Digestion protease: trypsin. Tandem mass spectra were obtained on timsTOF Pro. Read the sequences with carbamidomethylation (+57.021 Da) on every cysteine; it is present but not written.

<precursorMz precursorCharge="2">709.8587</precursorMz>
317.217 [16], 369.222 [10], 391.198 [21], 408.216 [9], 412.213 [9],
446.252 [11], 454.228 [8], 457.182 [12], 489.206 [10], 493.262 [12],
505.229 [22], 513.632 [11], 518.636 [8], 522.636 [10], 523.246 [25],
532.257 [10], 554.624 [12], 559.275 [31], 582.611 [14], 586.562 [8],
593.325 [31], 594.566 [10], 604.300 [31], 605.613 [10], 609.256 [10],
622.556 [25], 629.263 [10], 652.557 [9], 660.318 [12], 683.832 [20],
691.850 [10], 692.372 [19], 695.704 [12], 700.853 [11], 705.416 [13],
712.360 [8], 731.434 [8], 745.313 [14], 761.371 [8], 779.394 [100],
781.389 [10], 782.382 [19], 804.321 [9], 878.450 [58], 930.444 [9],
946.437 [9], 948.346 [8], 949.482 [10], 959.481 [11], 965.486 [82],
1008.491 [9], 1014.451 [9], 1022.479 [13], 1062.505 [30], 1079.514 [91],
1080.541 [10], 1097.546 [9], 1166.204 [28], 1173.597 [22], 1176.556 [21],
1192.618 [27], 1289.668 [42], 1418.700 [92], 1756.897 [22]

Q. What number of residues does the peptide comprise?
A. Its length is 13 residues.

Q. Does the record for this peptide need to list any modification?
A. No, none.

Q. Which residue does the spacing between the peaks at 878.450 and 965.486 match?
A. The spacing of 87.036 matches serine (S), whose residue mass is 87.032.

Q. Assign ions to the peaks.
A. 779.394 y7, 965.486 y9, 878.450 y8, 1289.668 y12, 593.325 y5, 1062.505 y10-NH3, 1192.618 y11, 523.246 b5-H2O, 317.217 y3, 700.853 p-H2O^2+, 446.252 y4, 761.371 y7-H2O, 454.228 b4

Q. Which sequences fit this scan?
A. EPINSVADFEGLK, confident, 99%

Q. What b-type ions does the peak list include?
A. b4.

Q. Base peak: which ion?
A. The peak at m/z 779.394 is the ion y7, which here means the last 7 residues (ADFEGLK), charge 1+.

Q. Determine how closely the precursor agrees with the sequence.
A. Referenced to the computed m/z of 709.8617, the error is -4.3 ppm.

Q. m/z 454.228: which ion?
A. m/z 454.228: b4, the first 4 residues (EPIN), charge 1+.